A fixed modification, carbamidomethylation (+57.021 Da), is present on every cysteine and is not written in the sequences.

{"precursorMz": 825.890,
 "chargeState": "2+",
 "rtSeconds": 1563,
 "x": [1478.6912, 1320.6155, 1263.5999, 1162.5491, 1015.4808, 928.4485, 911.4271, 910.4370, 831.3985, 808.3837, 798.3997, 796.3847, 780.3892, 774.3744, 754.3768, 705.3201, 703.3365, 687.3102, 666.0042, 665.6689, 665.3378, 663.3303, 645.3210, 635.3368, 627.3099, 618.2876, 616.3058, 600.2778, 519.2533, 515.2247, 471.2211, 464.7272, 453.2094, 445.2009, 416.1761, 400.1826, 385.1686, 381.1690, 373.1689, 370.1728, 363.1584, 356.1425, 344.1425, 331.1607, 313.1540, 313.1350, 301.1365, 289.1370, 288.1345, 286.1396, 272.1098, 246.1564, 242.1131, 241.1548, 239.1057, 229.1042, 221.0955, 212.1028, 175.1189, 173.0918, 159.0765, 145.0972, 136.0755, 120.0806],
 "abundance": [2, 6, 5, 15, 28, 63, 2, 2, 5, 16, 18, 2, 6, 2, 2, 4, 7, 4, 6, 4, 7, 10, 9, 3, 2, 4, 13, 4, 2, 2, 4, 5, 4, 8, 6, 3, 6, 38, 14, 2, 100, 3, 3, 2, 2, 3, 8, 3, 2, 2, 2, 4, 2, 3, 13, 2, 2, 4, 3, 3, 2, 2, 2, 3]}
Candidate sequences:
1. ATGTGTFSPGASPGSEAR 99%
Intensity explained: 39%
Bond coverage: 13 of 17
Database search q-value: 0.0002
Cleavage: one end was not made by the enzyme
Matched peaks: 175.12 = y1; 246.16 = y2; 519.25 = y5; 616.31 = y6; 703.34 = y7; 774.37 = y8; 831.40 = y9; 928.45 = y10; 464.73 = y10(2+); 1015.48 = y11; 1162.55 = y12; 1263.60 = y13; 1320.62 = y14; 1478.69 = y16; 173.09 = b2; 331.16 = b4; 445.20 = y4-NH3; 910.44 = y10-H2O; 911.43 = y10-NH3; 212.10 = b3-H2O; 313.15 = b4-H2O; 370.17 = b5-H2O; 471.22 = b6-H2O; 618.29 = b7-H2O; 705.32 = b8-H2O; 145.10 = a2; 242.11 = SPG internal; 120.08 = immonium F

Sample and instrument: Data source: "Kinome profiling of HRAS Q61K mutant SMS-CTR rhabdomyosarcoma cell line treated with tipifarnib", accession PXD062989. This sample is of Homo sapiens origin. Conditions of this sample: strain: SMS-CTR; material: rhabdomyosarcoma cell line; genotype: HRAS Q61K mutant; extract: multiplexed kinase inhibitor bead enrichment. Digestion protease: trypsin. Fragmentation: HCD; instrument: Q Exactive HF.